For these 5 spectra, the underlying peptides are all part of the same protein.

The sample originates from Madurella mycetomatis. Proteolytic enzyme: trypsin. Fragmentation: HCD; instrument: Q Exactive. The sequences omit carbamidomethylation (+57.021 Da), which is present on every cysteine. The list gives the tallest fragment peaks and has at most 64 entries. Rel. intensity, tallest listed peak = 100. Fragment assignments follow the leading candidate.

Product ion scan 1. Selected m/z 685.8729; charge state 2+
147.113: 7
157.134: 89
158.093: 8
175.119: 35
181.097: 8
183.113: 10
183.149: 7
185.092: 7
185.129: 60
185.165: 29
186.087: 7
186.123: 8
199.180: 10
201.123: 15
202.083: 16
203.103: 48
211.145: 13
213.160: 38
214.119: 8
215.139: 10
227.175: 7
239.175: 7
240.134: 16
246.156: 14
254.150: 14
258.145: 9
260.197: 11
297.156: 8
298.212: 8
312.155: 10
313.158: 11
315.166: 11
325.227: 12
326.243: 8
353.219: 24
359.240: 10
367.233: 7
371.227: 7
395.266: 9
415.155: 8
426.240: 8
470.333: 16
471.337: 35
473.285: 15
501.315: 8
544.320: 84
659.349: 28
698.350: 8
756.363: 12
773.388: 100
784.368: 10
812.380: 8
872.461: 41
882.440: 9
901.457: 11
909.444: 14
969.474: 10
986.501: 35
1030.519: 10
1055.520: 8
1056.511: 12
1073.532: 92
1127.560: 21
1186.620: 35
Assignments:
ion	m/z
y7	773.388
y10	1073.532
a2	157.134
y5	544.320
b2	185.129
y8	872.461
y9	986.501
y1	175.119
y11	1186.620
y6	659.349
internal-SN	202.083
y4	473.285
internal-LS	201.123
y2	246.156
y10-NH3	1056.511
y7-NH3	756.363
internal-LSN	315.166
internal-IL-CO	199.180
y3	359.240
y9-NH3	969.474
internal-LS-H2O	183.113
internal-LSN-H2O	297.156
internal-NV-CO	186.123
internal-NV	214.119
b3	298.212
y1-NH3	158.093
internal-NDAN	415.155
y10-H2O	1055.520
b4-H2O	367.233
internal-AN	186.087
internal-IL	227.175
Best match: AILSNVNDANIAR, probability 0.99

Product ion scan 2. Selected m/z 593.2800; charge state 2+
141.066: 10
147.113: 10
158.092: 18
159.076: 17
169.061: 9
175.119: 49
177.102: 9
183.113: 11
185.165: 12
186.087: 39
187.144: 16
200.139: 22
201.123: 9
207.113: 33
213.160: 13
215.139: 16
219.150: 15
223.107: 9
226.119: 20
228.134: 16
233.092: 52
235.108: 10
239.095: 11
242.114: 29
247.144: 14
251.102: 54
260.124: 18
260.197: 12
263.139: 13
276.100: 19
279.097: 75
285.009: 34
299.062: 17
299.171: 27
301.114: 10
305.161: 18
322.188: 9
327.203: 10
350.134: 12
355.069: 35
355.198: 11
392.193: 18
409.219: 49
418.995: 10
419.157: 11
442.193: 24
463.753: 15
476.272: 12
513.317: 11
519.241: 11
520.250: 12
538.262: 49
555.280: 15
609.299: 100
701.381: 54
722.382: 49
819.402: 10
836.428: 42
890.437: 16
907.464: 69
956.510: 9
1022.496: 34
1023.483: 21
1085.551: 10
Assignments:
ion	m/z
y5	609.299
b2	279.097
y8	907.464
a2	251.102
y3	409.219
y4	538.262
y6	722.382
y1	175.119
y7	836.428
internal-AN	186.087
y9	1022.496
internal-SF-CO	207.113
internal-ANL	299.171
internal-NL-CO	200.139
y3-NH3	392.193
y1-NH3	158.092
y2-NH3	305.161
y8-NH3	890.437
internal-NL	228.134
b3	350.134
y4-H2O	520.250
internal-SF	235.108
y7-NH3	819.402
internal-DAN	301.114
y2	322.188
Best match: YDANLAESFR, probability 0.99

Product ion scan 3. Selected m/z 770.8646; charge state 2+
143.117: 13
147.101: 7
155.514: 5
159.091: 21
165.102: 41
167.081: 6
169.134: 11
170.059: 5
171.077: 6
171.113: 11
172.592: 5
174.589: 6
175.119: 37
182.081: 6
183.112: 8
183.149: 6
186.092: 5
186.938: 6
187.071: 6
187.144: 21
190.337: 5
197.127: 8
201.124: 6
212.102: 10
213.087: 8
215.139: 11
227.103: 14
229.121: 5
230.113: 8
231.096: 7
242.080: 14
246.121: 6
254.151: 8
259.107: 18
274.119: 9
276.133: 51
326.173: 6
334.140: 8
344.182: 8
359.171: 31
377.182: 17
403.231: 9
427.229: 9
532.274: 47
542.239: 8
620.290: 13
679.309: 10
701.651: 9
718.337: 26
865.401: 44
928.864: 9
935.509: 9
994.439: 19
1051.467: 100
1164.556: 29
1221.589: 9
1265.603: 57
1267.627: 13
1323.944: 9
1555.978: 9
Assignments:
ion	m/z
y9	1051.467
y11	1265.603
b2	276.133
y4	532.274
y7	865.401
y1	175.119
b3-H2O	359.171
y10	1164.556
y6	718.337
internal-TI-CO	187.144
y8	994.439
b2-NH3	259.107
b3	377.182
internal-IG-CO	143.117
internal-TI	215.139
internal-IG	171.113
internal-QT-H2O	212.102
y3	403.231
internal-TI-H2O	197.127
internal-GEF	334.140
internal-QT	230.113
internal-GE	187.071
Best match: FQTIGEFADEVER, probability 0.99

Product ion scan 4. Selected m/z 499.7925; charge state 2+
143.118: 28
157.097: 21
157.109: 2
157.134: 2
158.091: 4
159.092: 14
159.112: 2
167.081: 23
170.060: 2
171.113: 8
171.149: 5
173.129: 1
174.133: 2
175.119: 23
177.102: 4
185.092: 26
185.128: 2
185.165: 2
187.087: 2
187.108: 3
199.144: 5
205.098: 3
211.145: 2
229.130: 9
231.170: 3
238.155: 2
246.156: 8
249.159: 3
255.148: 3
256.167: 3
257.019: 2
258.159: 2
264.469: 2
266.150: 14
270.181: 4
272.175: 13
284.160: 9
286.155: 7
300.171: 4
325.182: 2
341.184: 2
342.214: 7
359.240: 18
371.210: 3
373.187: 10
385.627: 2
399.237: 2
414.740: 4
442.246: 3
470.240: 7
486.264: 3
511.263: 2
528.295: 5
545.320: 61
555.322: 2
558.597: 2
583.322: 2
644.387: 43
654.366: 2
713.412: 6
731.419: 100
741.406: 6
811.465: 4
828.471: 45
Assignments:
ion	m/z
y6	731.419
y4	545.320
y7	828.471
y5	644.387
a2	143.118
internal-PS	185.092
y1	175.119
internal-PS-H2O	167.081
internal-PS-CO	157.097
y3	359.240
internal-PSV-H2O	266.150
imm W	159.092
internal-WI-CO	272.175
internal-SVW	373.187
y2-NH3	229.130
internal-PSV	284.160
b2	171.113
y2	246.156
internal-VW	286.155
internal-PSVW	470.240
y3-NH3	342.214
y6-H2O	713.412
y4-NH3	528.295
y1-NH3	158.091
internal-WI	300.171
y7²⁺	414.740
internal-SV	187.108
internal-WIA	371.210
internal-PSVWI	583.322
internal-IA	185.128
internal-SV-CO	159.112
y1-H2O	157.109
internal-IA-CO	157.134
internal-VWI	399.237
internal-VW-CO	258.159
internal-LP	211.145
Best match: GLPSVWIAR, probability 0.99

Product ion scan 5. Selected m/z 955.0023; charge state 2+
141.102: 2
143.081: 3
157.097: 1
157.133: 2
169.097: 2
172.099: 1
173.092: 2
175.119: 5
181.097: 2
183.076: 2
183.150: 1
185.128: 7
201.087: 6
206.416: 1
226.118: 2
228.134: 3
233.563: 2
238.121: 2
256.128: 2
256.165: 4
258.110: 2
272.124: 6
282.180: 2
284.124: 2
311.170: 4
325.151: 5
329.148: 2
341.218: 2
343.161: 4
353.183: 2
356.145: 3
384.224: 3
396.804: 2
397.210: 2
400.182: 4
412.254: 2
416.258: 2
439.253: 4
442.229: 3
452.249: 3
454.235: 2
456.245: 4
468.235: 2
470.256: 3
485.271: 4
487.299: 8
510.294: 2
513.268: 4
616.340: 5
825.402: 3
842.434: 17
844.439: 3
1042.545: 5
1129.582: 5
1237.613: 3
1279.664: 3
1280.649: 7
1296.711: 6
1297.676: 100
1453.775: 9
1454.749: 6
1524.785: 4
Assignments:
ion	m/z
y12	1297.676
y7	842.434
y14	1453.775
y4	487.299
b2	185.128
y12-NH3	1280.649
internal-AAE	272.124
internal-AE	201.087
y5	616.340
y9	1042.545
y10	1129.582
y1	175.119
b3	256.165
internal-AAEA	343.161
b5	456.245
y15	1524.785
b6	513.268
a6	485.271
internal-AGV	228.134
internal-AA	143.081
internal-EALQ	442.229
internal-PEE	356.145
y12-H2O	1279.664
y7-NH3	825.402
internal-AE-CO	173.092
internal-AE-H2O	183.076
y3	416.258
internal-EAG	258.110
internal-PAS	256.128
internal-PA-CO	141.102
internal-PA	169.097
a2	157.133
internal-GV	157.097
Best match: LAAEAGVPASSLPEEALQR, probability 0.99

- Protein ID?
  (S)-2-haloacid dehalogenase (MMYC01_200341, A0A175WHR5).

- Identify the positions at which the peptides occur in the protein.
  YDANLAESFR (73-82), LAAEAGVPASSLPEEALQR (84-102), AILSNVNDANIAR (130-142), GLPSVWIAR (210-218), FQTIGEFADEVER (247-259).

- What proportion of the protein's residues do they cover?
  64 of 271 amino acid residues (24%).